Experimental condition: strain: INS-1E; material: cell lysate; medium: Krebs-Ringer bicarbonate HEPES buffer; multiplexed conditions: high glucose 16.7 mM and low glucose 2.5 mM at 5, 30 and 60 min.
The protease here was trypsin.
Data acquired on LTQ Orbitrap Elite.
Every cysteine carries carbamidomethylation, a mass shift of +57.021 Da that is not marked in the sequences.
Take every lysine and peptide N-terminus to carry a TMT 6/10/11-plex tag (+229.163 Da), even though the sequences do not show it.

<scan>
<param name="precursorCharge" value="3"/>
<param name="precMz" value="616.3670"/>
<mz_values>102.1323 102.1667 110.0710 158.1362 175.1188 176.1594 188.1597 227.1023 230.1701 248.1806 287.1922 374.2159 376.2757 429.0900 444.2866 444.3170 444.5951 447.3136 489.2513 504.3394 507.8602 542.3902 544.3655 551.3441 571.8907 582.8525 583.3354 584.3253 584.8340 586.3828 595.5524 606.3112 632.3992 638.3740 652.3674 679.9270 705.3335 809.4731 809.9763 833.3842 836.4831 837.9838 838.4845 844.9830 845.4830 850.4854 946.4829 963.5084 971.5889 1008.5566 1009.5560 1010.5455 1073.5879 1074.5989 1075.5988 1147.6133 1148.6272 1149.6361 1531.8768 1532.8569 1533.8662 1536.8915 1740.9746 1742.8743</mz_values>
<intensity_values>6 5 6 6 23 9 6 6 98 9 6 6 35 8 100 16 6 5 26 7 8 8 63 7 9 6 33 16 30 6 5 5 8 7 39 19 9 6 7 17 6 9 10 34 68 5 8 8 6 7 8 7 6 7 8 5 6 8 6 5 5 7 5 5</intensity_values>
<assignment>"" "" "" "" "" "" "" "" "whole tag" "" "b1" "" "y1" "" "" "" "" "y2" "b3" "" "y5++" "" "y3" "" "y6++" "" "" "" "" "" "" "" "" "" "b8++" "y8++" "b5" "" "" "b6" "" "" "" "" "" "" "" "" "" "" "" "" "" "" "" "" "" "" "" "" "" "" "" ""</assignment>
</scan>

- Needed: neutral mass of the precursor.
  1846.079 Da, where the mass equals 3 times (m/z − 1.00728).

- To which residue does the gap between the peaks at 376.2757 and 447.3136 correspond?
  The gap is 71.0379, which matches alanine (A), residue mass 71.0371.

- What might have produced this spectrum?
  GSDSEQLKPAK (confident, 99%)